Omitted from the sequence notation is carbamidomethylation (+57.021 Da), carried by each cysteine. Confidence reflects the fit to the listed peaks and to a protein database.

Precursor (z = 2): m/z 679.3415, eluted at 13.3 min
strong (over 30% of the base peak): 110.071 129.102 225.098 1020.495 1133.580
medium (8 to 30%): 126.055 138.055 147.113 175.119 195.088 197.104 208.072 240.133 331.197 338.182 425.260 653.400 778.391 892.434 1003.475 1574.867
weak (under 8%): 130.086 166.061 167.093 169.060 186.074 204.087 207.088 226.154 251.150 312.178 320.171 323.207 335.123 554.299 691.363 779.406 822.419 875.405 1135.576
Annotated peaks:
ion	m/z
Imm-H	110.07
y1	175.12
a2	197.10
b2-H2O	207.09
b2	225.10
HL internal	251.15
y2	312.18
b3-H2O	320.17
b3	338.18
y3	425.26
y4	554.30
y5	691.36
y6	778.39
y7-NH3	875.41
y7	892.43
y8-NH3	1003.48
y8	1020.50
y9	1133.58
First choice: SHLQNSHELHR [very high]
Chemical formula: C56H88N22O18 | Theoretical neutral mass: 1356.6647 Da | Bond coverage: 9 of 10 | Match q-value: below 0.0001 | Protein match: DUF4773 domain-containing protein (G4V6V0) | Neutral mass: 1356.668 Da

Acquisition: The sample was prepared from Schistosoma mansoni. Sample details: material: male head; time: adult, 45 days after mouse infection; sex: male. The proteins were cleaved with trypsin.